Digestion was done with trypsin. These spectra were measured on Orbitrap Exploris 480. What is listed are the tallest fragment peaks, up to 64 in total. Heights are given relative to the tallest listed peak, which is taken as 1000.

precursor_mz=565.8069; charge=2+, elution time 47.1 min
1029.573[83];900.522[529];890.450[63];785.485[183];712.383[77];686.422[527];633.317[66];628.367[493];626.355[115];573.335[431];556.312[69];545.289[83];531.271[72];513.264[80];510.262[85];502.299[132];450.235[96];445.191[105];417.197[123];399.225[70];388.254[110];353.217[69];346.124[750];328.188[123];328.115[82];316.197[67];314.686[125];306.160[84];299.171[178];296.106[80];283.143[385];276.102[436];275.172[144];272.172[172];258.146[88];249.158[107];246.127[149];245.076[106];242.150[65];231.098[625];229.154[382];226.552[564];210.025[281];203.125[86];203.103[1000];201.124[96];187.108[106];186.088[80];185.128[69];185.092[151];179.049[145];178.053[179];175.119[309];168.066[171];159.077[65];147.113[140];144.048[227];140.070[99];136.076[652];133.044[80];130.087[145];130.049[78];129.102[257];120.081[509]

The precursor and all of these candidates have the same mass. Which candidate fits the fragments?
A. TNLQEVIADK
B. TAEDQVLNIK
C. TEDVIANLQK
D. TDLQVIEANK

TEDVIANLQK, candidate C.

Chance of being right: 99%
Fragment annotation:
- a_2, 203.10
- b_3, 346.12
- b_2, 231.10
- y_8, 900.52
- y_6, 686.42
- y_5, 573.34
- y_1-H2O, 129.10
- y_7, 785.49
- internal IAN, 299.17
- y_1-NH3, 130.09
- y_2, 275.17
- y_1, 147.11
- y_4, 502.30
- a_4, 417.20
- internal DVI, 328.19
- y_3, 388.25
- b_4, 445.19
- y_2-NH3, 258.15
- b_3-H2O, 328.12
- internal DVIA, 399.23
- y_5-NH3, 556.31